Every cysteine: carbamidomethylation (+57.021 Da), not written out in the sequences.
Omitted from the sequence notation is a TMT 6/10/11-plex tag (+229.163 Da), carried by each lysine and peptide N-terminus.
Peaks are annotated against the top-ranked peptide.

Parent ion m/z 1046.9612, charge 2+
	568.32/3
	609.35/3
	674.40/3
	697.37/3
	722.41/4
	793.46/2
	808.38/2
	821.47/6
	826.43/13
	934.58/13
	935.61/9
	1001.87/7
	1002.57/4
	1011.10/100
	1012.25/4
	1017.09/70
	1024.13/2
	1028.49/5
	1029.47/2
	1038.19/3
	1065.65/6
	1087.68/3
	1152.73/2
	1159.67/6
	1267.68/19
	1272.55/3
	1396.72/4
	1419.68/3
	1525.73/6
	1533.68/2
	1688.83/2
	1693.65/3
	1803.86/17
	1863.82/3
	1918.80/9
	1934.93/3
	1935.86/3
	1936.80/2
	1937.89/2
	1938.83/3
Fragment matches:
mz,ion
568.32,y4
697.37,y5
826.43,y6
1028.49,y8
1272.55,y10
1419.68,y11
1533.68,y12
1693.65,y13
674.40,b4
821.47,b5
934.58,b6
1065.65,b7
1152.73,b8
1267.68,b9
1396.72,b10
1525.73,b11
1688.83,b12
1803.86,b13
1918.80,b14
808.38,y6-H2O
793.46,a5
1038.19,parent-H2O²⁺
935.61,b6 iso1
1029.47,y8 iso1
Putative IDs:
#1 GLCNFLMSDEEYDDR (99%)
Mods: only the fixed ones | Molecular formula: C85[13C]4H134N21[15N]O32S2 | Share of listed intensity explained: 39% | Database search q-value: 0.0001 | Protein's organism: Homo sapiens | Neutral mass: 2091.908 Da

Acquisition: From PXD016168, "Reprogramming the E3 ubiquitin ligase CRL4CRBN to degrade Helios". The specimen is from Homo sapiens. Recorded for this sample: run type: fraction series; strain: Jurkat; material: cells; health: T-cell acute lymphoblastic leukemia cell line; time: 4 hours; tmt channels: vehicle (DMSO) x3, ALV1 1 µM, ALV2 1 µM; fraction: 21. Enzymatic digestion was performed using trypsin. Setup: Orbitrap Fusion Lumos, CID. The fragment scans are low resolution (about ±0.5 m/z).